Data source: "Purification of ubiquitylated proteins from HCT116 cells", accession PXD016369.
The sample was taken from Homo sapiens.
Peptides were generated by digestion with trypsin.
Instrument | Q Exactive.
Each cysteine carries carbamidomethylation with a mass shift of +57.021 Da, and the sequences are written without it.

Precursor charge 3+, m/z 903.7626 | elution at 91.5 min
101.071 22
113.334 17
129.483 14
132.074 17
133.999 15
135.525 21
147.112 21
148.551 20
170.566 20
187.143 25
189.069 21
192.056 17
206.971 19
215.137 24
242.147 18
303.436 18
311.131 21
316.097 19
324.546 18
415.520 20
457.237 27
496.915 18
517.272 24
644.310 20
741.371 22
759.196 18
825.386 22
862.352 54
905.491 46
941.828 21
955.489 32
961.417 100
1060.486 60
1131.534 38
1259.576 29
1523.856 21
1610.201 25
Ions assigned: 147.112 -> y1 +K | 517.272 -> y5 | 862.352 -> y8 +DDD | 961.417 -> y9 +V | 1060.486 -> y10 +V | 1131.534 -> y11 +A | 1259.576 -> y12 +Q | 457.237 -> b3 +DVK(gg) | 825.386 -> b13++ | 101.071 -> Imm-Q
Candidates:
  DVK(gg)QFYDQALQQAVVDDDANNAK [strong, 90%]
Modifications: a diglycine remnant of ubiquitin on K3
Theoretical neutral mass: 2708.2678 Da
Mass error: -0.7 ppm
Intensity explained: 41%
Protein match: CD81 antigen (CD81, P60033)
Protein positions: 122-144